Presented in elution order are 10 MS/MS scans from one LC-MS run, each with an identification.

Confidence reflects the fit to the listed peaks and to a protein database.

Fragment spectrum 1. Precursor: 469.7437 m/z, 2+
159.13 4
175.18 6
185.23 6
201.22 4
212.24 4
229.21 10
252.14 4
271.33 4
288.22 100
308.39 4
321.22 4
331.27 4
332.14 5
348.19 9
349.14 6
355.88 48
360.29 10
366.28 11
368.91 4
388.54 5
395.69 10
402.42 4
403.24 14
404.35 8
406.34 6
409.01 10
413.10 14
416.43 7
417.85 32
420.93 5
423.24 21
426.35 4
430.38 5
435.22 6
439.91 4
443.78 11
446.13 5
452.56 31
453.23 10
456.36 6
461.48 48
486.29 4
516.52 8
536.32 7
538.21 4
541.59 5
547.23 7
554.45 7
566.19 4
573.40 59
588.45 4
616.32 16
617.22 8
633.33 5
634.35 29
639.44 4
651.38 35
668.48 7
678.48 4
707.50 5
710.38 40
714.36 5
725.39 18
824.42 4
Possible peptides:
#1 NNHGIDLR | 0.99
Precursor error: -0.1 ppm; Explained intensity: 53%; Bonds covered: 7 of 7; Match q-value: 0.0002; Precursor neutral mass: 937.473 Da
Assigned peaks:
159.13 4 none
175.18 6 y1+
185.23 6 none
201.22 4 a2+
212.24 4 none
229.21 10 b2+
252.14 4 none
271.33 4 y2-NH3+
288.22 100 y2+
308.39 4 none
321.22 4 none
331.27 4 none
332.14 5 none
348.19 9 b3-H2O+
349.14 6 none
355.88 48 y6++
360.29 10 none
366.28 11 b3+
368.91 4 none
388.54 5 none
395.69 10 none
402.42 4 none
403.24 14 y3+
404.35 8 none
406.34 6 none
409.01 10 none
413.10 14 y7++
416.43 7 none
417.85 32 none
420.93 5 none
423.24 21 b4+
426.35 4 none
430.38 5 none
435.22 6 none
439.91 4 none
443.78 11 none
446.13 5 none
452.56 31 none
453.23 10 none
456.36 6 none
461.48 48 none
486.29 4 none
516.52 8 none
536.32 7 b5+
538.21 4 none
541.59 5 none
547.23 7 none
554.45 7 none
566.19 4 none
573.40 59 y5+
588.45 4 none
616.32 16 none
617.22 8 none
633.33 5 b6-H2O+
634.35 29 b6-NH3+
639.44 4 none
651.38 35 b6+
668.48 7 none
678.48 4 none
707.50 5 none
710.38 40 y6+
714.36 5 none
725.39 18 none
824.42 4 y7+

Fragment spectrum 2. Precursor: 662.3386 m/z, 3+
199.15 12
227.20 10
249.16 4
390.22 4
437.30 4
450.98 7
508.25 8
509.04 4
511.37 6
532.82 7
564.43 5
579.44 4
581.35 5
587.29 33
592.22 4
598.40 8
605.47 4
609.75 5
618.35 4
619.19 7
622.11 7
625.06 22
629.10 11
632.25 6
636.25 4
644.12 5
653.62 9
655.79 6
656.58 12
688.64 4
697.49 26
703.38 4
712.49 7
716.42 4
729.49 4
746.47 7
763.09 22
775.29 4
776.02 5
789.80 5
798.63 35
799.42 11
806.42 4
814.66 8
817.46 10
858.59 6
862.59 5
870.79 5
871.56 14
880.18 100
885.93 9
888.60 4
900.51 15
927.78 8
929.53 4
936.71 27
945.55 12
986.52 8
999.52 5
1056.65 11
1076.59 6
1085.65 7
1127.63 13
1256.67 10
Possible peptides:
#1 ILYAMHEAGVTSNSAHRK | 0.99
Precursor error: -0.5 ppm; Explained intensity: 66%; Bonds covered: 14 of 17; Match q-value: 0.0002; Precursor neutral mass: 1983.994 Da
Assigned peaks:
199.15 12 a2+
227.20 10 b2+
249.16 4 none
390.22 4 b3+
437.30 4 none
450.98 7 none
508.25 8 none
509.04 4 none
511.37 6 y4+
532.82 7 none
564.43 5 none
579.44 4 none
581.35 5 none
587.29 33 y16+++
592.22 4 b5+
598.40 8 y5+
605.47 4 none
609.75 5 none
618.35 4 none
619.19 7 none
622.11 7 none
625.06 22 y17+++
629.10 11 y12++
632.25 6 none
636.25 4 none
644.12 5 none
653.62 9 none
655.79 6 none
656.58 12 prec-H2O+++
688.64 4 none
697.49 26 y13++
703.38 4 none
712.49 7 y6+
716.42 4 none
729.49 4 b6+
746.47 7 none
763.09 22 y14++
775.29 4 none
776.02 5 none
789.80 5 none
798.63 35 y15++
799.42 11 y7+
806.42 4 none
814.66 8 none
817.46 10 none
858.59 6 b7+
862.59 5 none
870.79 5 none
871.56 14 none
880.18 100 y16++
885.93 9 none
888.60 4 none
900.51 15 y8+
927.78 8 none
929.53 4 b8+
936.71 27 y17++
945.55 12 none
986.52 8 b9+
999.52 5 y9+
1056.65 11 y10+
1076.59 6 none
1085.65 7 b10+
1127.63 13 y11+
1256.67 10 y12+

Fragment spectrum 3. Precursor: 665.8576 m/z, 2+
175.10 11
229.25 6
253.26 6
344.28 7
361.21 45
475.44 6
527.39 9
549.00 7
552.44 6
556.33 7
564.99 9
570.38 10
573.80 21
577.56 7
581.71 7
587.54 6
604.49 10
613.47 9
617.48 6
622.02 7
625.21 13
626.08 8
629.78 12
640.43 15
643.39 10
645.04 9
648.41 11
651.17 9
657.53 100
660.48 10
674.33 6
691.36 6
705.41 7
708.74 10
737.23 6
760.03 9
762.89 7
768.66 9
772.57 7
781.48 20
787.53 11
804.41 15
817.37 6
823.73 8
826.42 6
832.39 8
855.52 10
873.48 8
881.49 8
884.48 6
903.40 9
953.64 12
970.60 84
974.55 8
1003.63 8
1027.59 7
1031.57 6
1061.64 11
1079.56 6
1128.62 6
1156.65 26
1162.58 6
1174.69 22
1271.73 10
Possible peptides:
#1 RLSAVLSQDGER | 0.99
Precursor error: +0.4 ppm; Explained intensity: 41%; Bonds covered: 11 of 11; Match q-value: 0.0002; Precursor neutral mass: 1329.701 Da
Assigned peaks:
175.10 11 y1+
229.25 6 none
253.26 6 b2-NH3+
344.28 7 y3-NH3+
361.21 45 y3+
475.44 6 none
527.39 9 b5+
549.00 7 none
552.44 6 none
556.33 7 none
564.99 9 none
570.38 10 none
573.80 21 none
577.56 7 none
581.71 7 none
587.54 6 none
604.49 10 y5+
613.47 9 none
617.48 6 none
622.02 7 none
625.21 13 none
626.08 8 none
629.78 12 none
640.43 15 b6+
643.39 10 none
645.04 9 none
648.41 11 none
651.17 9 none
657.53 100 none
660.48 10 none
674.33 6 y6-NH3+
691.36 6 y6+
705.41 7 none
708.74 10 none
737.23 6 none
760.03 9 none
762.89 7 none
768.66 9 none
772.57 7 none
781.48 20 none
787.53 11 none
804.41 15 y7+
817.37 6 none
823.73 8 none
826.42 6 none
832.39 8 none
855.52 10 b8+
873.48 8 none
881.49 8 none
884.48 6 none
903.40 9 y8+
953.64 12 b9-NH3+
970.60 84 b9+
974.55 8 y9+
1003.63 8 none
1027.59 7 b10+
1031.57 6 none
1061.64 11 y10+
1079.56 6 none
1128.62 6 a11+
1156.65 26 b11+
1162.58 6 none
1174.69 22 y11+
1271.73 10 none

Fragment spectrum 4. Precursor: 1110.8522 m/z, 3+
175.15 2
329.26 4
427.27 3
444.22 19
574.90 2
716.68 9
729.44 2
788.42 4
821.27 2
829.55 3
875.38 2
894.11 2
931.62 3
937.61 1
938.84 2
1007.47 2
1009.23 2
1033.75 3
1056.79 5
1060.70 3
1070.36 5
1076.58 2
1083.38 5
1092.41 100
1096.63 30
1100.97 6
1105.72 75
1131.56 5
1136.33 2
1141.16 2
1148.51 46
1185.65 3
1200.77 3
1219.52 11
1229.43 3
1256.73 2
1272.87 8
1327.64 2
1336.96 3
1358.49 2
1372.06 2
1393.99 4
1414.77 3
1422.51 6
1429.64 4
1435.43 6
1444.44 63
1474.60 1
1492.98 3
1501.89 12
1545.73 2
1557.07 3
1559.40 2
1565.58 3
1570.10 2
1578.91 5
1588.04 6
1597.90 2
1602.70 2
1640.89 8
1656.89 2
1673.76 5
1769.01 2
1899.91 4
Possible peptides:
#1 RGDDGSAESSADAPSAAGAPESAGRETTLATPATR | 0.99
Precursor error: -0.2 ppm; Explained intensity: 62%; Bonds covered: 17 of 34; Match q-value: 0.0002; Precursor neutral mass: 3329.535 Da
Assigned peaks:
175.15 2 y1+
329.26 4 none
427.27 3 none
444.22 19 b4+ or y4+
574.90 2 none
716.68 9 y14++
729.44 2 y7+
788.42 4 b8+
821.27 2 none
829.55 3 y16++
875.38 2 b9+
894.11 2 none
931.62 3 y9+
937.61 1 none
938.84 2 none
1007.47 2 none
1009.23 2 none
1033.75 3 none
1056.79 5 y22++
1060.70 3 y10+
1070.36 5 none
1076.58 2 none
1083.38 5 none
1092.41 100 y23++
1096.63 30 none
1100.97 6 none
1105.72 75 none
1131.56 5 b12-NH3+
1136.33 2 b25++
1141.16 2 none
1148.51 46 b12+
1185.65 3 none
1200.77 3 b26++
1219.52 11 b13+
1229.43 3 none
1256.73 2 y12-NH3+
1272.87 8 none
1327.64 2 none
1336.96 3 y28++
1358.49 2 none
1372.06 2 none
1393.99 4 none
1414.77 3 y14-NH3+
1422.51 6 none
1429.64 4 none
1435.43 6 none
1444.44 63 y31++ or b31++
1474.60 1 b16+
1492.98 3 none
1501.89 12 y32++
1545.73 2 b17+
1557.07 3 none
1559.40 2 y33++
1565.58 3 none
1570.10 2 none
1578.91 5 none
1588.04 6 y34++
1597.90 2 none
1602.70 2 b18+
1640.89 8 y16-NH3+
1656.89 2 none
1673.76 5 b19+
1769.01 2 y18-NH3+
1899.91 4 b21+

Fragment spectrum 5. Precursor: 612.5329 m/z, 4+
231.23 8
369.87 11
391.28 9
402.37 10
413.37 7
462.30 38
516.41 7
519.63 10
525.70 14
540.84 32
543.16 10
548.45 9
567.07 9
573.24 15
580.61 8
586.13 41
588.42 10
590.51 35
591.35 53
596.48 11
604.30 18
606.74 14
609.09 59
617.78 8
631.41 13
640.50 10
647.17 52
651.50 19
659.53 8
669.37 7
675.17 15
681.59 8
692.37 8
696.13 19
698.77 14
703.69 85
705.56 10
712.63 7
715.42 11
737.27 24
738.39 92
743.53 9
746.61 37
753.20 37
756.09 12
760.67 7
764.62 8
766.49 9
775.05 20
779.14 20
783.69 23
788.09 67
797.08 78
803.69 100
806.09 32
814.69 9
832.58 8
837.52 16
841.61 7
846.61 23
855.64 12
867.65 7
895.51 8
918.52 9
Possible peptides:
#1 EGGYTIHHPTGEETTVFEASER | 0.90
Precursor error: -0.5 ppm; Explained intensity: 32%; Bonds covered: 6 of 21; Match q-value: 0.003; Precursor neutral mass: 2446.102 Da
Assigned peaks:
231.23 8 none
369.87 11 y6++
391.28 9 y3+
402.37 10 none
413.37 7 none
462.30 38 y4+
516.41 7 none
519.63 10 none
525.70 14 none
540.84 32 none
543.16 10 none
548.45 9 none
567.07 9 none
573.24 15 y5-H2O+
580.61 8 none
586.13 41 none
588.42 10 none
590.51 35 none
591.35 53 y5+
596.48 11 none
604.30 18 none
606.74 14 none
609.09 59 none
617.78 8 none
631.41 13 b12-H2O++
640.50 10 b12++ or y11-H2O++
647.17 52 none
651.50 19 none
659.53 8 none
669.37 7 none
675.17 15 none
681.59 8 none
692.37 8 none
696.13 19 none
698.77 14 none
703.69 85 none
705.56 10 none
712.63 7 none
715.42 11 none
737.27 24 none
738.39 92 y6+
743.53 9 none
746.61 37 b14-H2O++
753.20 37 none
756.09 12 none
760.67 7 none
764.62 8 none
766.49 9 none
775.05 20 none
779.14 20 none
783.69 23 none
788.09 67 none
797.08 78 b15-H2O++
803.69 100 none
806.09 32 b15++
814.69 9 none
832.58 8 none
837.52 16 y7+
841.61 7 none
846.61 23 b16-H2O++
855.64 12 b16++
867.65 7 none
895.51 8 b8+
918.52 9 none

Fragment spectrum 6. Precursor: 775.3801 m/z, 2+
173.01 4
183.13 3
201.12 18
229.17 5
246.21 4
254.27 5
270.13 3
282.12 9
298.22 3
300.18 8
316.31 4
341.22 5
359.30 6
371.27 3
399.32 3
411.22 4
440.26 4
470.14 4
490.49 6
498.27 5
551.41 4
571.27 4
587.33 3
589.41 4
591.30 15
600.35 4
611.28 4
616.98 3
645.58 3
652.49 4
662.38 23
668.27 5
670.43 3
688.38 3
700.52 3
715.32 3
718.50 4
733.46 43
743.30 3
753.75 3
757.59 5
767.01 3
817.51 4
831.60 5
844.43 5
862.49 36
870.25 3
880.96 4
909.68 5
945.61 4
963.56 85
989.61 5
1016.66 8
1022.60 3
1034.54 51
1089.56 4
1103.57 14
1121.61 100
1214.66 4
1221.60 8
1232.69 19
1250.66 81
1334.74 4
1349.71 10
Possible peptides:
#1 EAVESATEAATMIAR | 0.99
Precursor error: +0.2 ppm; Explained intensity: 80%; Bonds covered: 11 of 14; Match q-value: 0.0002; Precursor neutral mass: 1548.746 Da
Assigned peaks:
173.01 4 none
183.13 3 b2-H2O+
201.12 18 b2+
229.17 5 y2-NH3+
246.21 4 y2+
254.27 5 none
270.13 3 none
282.12 9 b3-H2O+
298.22 3 none
300.18 8 b3+
316.31 4 none
341.22 5 y3-H2O+
359.30 6 y3+
371.27 3 none
399.32 3 none
411.22 4 b4-H2O+
440.26 4 none
470.14 4 none
490.49 6 none
498.27 5 b5-H2O+
551.41 4 none
571.27 4 none
587.33 3 b6+
589.41 4 none
591.30 15 y5+
600.35 4 none
611.28 4 none
616.98 3 none
645.58 3 none
652.49 4 none
662.38 23 y6+
668.27 5 none
670.43 3 b7-H2O+
688.38 3 b7+
700.52 3 none
715.32 3 none
718.50 4 none
733.46 43 y7+
743.30 3 none
753.75 3 none
757.59 5 none
767.01 3 none
817.51 4 b8+
831.60 5 none
844.43 5 y8-H2O+
862.49 36 y8+
870.25 3 none
880.96 4 none
909.68 5 none
945.61 4 y9-H2O+
963.56 85 y9+
989.61 5 none
1016.66 8 y10-H2O+
1022.60 3 none
1034.54 51 y10+
1089.56 4 none
1103.57 14 y11-H2O+
1121.61 100 y11+
1214.66 4 none
1221.60 8 none
1232.69 19 y12-H2O+
1250.66 81 y12+
1334.74 4 none
1349.71 10 y13+

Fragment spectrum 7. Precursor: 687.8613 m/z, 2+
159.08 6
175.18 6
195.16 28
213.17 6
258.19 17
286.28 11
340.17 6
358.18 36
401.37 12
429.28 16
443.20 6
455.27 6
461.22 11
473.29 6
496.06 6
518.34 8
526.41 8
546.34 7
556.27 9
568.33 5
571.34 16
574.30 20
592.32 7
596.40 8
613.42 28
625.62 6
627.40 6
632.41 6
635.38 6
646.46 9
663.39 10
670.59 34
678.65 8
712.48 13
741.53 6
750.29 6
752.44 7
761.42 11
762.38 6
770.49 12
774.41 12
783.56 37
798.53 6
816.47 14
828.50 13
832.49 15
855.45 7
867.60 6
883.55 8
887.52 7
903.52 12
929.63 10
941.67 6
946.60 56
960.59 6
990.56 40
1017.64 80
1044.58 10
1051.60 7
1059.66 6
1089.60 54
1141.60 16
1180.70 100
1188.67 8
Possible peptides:
#1 GHYAYAVPDLIR | 0.99
Precursor error: -0.8 ppm; Explained intensity: 51%; Bonds covered: 8 of 11; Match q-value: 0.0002; Precursor neutral mass: 1373.708 Da
Assigned peaks:
159.08 6 none
175.18 6 y1+
195.16 28 b2+
213.17 6 none
258.19 17 none
286.28 11 none
340.17 6 b3-H2O+
358.18 36 b3+
401.37 12 y3+
429.28 16 b4+
443.20 6 none
455.27 6 none
461.22 11 none
473.29 6 none
496.06 6 none
518.34 8 none
526.41 8 none
546.34 7 none
556.27 9 none
568.33 5 none
571.34 16 none
574.30 20 b5-H2O+
592.32 7 b5+
596.40 8 y5-NH3+
613.42 28 y5+
625.62 6 none
627.40 6 none
632.41 6 none
635.38 6 a6+
646.46 9 none
663.39 10 b6+
670.59 34 none
678.65 8 none
712.48 13 y6+
741.53 6 none
750.29 6 none
752.44 7 none
761.42 11 none
762.38 6 b7+
770.49 12 none
774.41 12 none
783.56 37 y7+
798.53 6 none
816.47 14 none
828.50 13 none
832.49 15 none
855.45 7 none
867.60 6 none
883.55 8 none
887.52 7 none
903.52 12 none
929.63 10 y8-NH3+
941.67 6 none
946.60 56 y8+
960.59 6 none
990.56 40 none
1017.64 80 y9+
1044.58 10 none
1051.60 7 none
1059.66 6 a10+
1089.60 54 none
1141.60 16 none
1180.70 100 y10+
1188.67 8 none

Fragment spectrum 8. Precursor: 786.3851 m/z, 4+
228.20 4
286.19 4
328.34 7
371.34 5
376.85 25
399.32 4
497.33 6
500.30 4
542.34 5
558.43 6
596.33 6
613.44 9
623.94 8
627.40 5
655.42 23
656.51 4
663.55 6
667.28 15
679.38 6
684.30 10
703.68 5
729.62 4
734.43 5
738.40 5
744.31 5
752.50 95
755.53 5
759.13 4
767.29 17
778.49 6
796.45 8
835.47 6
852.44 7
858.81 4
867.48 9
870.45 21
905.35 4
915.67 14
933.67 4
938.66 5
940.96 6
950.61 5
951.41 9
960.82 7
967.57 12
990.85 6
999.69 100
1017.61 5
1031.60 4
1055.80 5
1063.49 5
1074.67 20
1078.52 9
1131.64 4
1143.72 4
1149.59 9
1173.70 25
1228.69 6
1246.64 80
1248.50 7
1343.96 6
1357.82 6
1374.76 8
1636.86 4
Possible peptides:
#1 INAENAAADFQPANEGRLETYDPPGGIGVR | 0.99
Precursor error: -0.1 ppm; Explained intensity: 53%; Bonds covered: 15 of 29; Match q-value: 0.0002; Precursor neutral mass: 3141.511 Da
Assigned peaks:
228.20 4 b2+
286.19 4 none
328.34 7 y7++
371.34 5 none
376.85 25 y8++
399.32 4 none
497.33 6 none
500.30 4 none
542.34 5 b5+
558.43 6 y6+
596.33 6 b6-NH3+
613.44 9 b6+
623.94 8 none
627.40 5 none
655.42 23 y7+
656.51 4 y7+ isotope
663.55 6 none
667.28 15 b7-NH3+
679.38 6 none
684.30 10 b7+
703.68 5 none
729.62 4 none
734.43 5 y8-H2O+
738.40 5 b8-NH3+
744.31 5 none
752.50 95 y8+
755.53 5 b8+
759.13 4 none
767.29 17 none
778.49 6 none
796.45 8 none
835.47 6 none
852.44 7 b9-H2O+
858.81 4 none
867.48 9 y9+
870.45 21 b9+
905.35 4 none
915.67 14 y17++
933.67 4 none
938.66 5 none
940.96 6 none
950.61 5 none
951.41 9 y18++
960.82 7 none
967.57 12 none
990.85 6 none
999.69 100 y19++
1017.61 5 b10+
1031.60 4 none
1055.80 5 none
1063.49 5 y20++
1074.67 20 none
1078.52 9 none
1131.64 4 y11+
1143.72 4 none
1149.59 9 none
1173.70 25 none
1228.69 6 none
1246.64 80 none
1248.50 7 none
1343.96 6 none
1357.82 6 none
1374.76 8 none
1636.86 4 none

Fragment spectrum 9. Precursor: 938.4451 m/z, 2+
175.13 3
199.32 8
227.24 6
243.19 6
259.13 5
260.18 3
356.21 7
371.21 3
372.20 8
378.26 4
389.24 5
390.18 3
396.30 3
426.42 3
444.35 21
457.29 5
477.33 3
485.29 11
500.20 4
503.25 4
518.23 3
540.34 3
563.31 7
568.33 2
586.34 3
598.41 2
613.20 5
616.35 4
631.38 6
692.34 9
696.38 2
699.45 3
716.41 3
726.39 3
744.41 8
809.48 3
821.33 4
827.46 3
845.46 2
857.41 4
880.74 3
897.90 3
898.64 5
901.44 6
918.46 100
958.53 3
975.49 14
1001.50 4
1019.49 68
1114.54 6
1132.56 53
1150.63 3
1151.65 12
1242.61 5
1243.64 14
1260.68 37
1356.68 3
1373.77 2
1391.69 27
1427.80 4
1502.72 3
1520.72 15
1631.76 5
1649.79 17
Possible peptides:
#1 LIEEMQLTPEEMQER | 0.99
Precursor error: +0.1 ppm; Explained intensity: 75%; Bonds covered: 11 of 14; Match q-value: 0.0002; Precursor neutral mass: 1874.876 Da
Assigned peaks:
175.13 3 y1+
199.32 8 a2+
227.24 6 b2+
243.19 6 none
259.13 5 none
260.18 3 none
356.21 7 b3+
371.21 3 none
372.20 8 none
378.26 4 none
389.24 5 none
390.18 3 none
396.30 3 none
426.42 3 none
444.35 21 none
457.29 5 a4+
477.33 3 none
485.29 11 b4+
500.20 4 none
503.25 4 none
518.23 3 none
540.34 3 none
563.31 7 y4+
568.33 2 none
586.34 3 none
598.41 2 b5-H2O+
613.20 5 none
616.35 4 b5+
631.38 6 none
692.34 9 y5+
696.38 2 y11++
699.45 3 none
716.41 3 a6+
726.39 3 b6-H2O+
744.41 8 b6+
809.48 3 none
821.33 4 y6+
827.46 3 none
845.46 2 none
857.41 4 b7+
880.74 3 none
897.90 3 none
898.64 5 none
901.44 6 y7-NH3+
918.46 100 y7+
958.53 3 b8+
975.49 14 none
1001.50 4 y8-H2O+
1019.49 68 y8+
1114.54 6 y9-H2O+
1132.56 53 y9+
1150.63 3 none
1151.65 12 none
1242.61 5 y10-H2O+
1243.64 14 y10-NH3+
1260.68 37 y10+
1356.68 3 none
1373.77 2 y11-H2O+
1391.69 27 y11+
1427.80 4 b12-NH3+
1502.72 3 y12-H2O+
1520.72 15 y12+
1631.76 5 y13-H2O+
1649.79 17 y13+

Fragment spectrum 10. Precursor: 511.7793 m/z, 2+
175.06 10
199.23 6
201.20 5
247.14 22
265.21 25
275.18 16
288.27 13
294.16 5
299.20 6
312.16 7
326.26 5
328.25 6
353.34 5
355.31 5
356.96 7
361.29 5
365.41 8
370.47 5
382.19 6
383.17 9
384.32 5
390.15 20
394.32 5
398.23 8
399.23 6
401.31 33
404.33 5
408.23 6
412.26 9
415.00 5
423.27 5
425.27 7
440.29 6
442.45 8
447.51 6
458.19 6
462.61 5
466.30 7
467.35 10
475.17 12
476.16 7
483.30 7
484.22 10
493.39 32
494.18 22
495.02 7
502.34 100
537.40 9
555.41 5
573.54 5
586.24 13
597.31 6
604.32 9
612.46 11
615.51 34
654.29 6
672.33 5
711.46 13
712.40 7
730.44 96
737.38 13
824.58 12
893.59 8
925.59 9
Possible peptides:
#1 EYDLTLLR | 0.99
Precursor error: -0.4 ppm; Explained intensity: 46%; Bonds covered: 7 of 7; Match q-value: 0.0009; Precursor neutral mass: 1021.544 Da
Assigned peaks:
175.06 10 y1+
199.23 6 none
201.20 5 none
247.14 22 none
265.21 25 a2+
275.18 16 b2-H2O+
288.27 13 y2+
294.16 5 none
299.20 6 none
312.16 7 none
326.26 5 none
328.25 6 none
353.34 5 none
355.31 5 none
356.96 7 none
361.29 5 none
365.41 8 none
370.47 5 none
382.19 6 none
383.17 9 none
384.32 5 none
390.15 20 b3-H2O+
394.32 5 none
398.23 8 none
399.23 6 none
401.31 33 y3+
404.33 5 none
408.23 6 b3+
412.26 9 none
415.00 5 none
423.27 5 none
425.27 7 none
440.29 6 none
442.45 8 none
447.51 6 none
458.19 6 none
462.61 5 none
466.30 7 none
467.35 10 none
475.17 12 none
476.16 7 none
483.30 7 none
484.22 10 none
493.39 32 none
494.18 22 none
495.02 7 none
502.34 100 y4+
537.40 9 none
555.41 5 none
573.54 5 none
586.24 13 none
597.31 6 none
604.32 9 b5-H2O+
612.46 11 none
615.51 34 y5+
654.29 6 none
672.33 5 none
711.46 13 none
712.40 7 none
730.44 96 y6+
737.38 13 none
824.58 12 none
893.59 8 y7+
925.59 9 none

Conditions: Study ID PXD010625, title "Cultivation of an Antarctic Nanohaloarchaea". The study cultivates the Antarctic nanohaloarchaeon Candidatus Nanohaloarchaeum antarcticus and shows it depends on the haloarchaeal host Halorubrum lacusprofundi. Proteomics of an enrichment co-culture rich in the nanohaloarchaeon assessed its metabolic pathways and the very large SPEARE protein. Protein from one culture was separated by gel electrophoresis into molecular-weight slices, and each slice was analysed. Sample details: run type: fraction series; organism: Candidatus Nanohaloarchaeum antarcticus with Halorubrum lacusprofundi (enrichment co-culture); material: cells (whole cell protein extract); extract: SDS-PAGE gel slice, in-gel trypsin digest; fraction: gel slice 95-175 kDa. Digest: trypsin. The mass spectrometer used for acquisition was Orbitrap Fusion Lumos. Fragment tolerance: 0.5 m/z.